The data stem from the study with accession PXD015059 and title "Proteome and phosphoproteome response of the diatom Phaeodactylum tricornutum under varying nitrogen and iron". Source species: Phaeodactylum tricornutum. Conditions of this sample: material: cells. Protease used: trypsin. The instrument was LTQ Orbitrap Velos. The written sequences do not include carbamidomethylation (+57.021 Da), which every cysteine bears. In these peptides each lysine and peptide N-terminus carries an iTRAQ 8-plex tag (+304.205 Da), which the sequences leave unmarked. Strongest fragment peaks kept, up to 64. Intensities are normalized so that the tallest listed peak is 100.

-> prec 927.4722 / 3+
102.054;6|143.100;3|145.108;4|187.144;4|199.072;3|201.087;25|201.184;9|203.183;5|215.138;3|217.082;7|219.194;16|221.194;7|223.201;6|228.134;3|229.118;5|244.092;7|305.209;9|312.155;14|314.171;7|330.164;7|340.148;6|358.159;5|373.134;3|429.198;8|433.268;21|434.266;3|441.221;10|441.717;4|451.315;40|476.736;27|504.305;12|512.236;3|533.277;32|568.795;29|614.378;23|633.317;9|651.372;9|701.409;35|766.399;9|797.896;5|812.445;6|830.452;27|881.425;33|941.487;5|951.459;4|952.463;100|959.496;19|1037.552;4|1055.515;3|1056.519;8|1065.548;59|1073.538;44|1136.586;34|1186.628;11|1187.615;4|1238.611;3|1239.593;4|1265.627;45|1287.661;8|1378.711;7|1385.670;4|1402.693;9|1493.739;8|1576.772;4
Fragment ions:
imm(E) 102.054
int(TL-CO) 187.144
int(DT-H2O) 199.072
int(AE) 201.087
int(TL) 215.138
int(DT) 217.082
int(LN) 228.134
int(LD) 229.118
int(NE) 244.092
whole tag 305.209
int(LDT-H2O) 312.155
int(IAE) 314.171
int(LDT) 330.164
int(ELD-H2O) 340.148
int(ELD) 358.159
int(NEE) 373.134
int(AELD) 429.198
b1 433.268
y1 451.315
b2 504.305
y2 614.378
b3 651.372
y3 701.409
b4 766.399
y4-H2O 812.445
y4 830.452
b5 881.425
y5-H2O 941.487
b6 952.463
y5 959.496
a7 1037.552
y6-H2O 1055.515
y6-NH3 1056.519
b7 1065.548
y6 1073.538
b8 1136.586
y7 1186.628
b9 1265.627
y8 1287.661
b10 1378.711
y9-NH3 1385.670
y9 1402.693
b11 1493.739
b12-H2O 1576.772
Plausible peptides: {"QAFDDAIAELDTLNEESYK": 0.99}
Modified residues: only the fixed ones; Elemental formula: C108[13C]14H190N28[15N]2O43; Precursor error: -2.4 ppm; Explained intensity: 79%; Protein: 14-3-3-like protein (PHATRDRAFT_5651, B7G5Y2); Species: Phaeodactylum tricornutum; Order taken from the database: none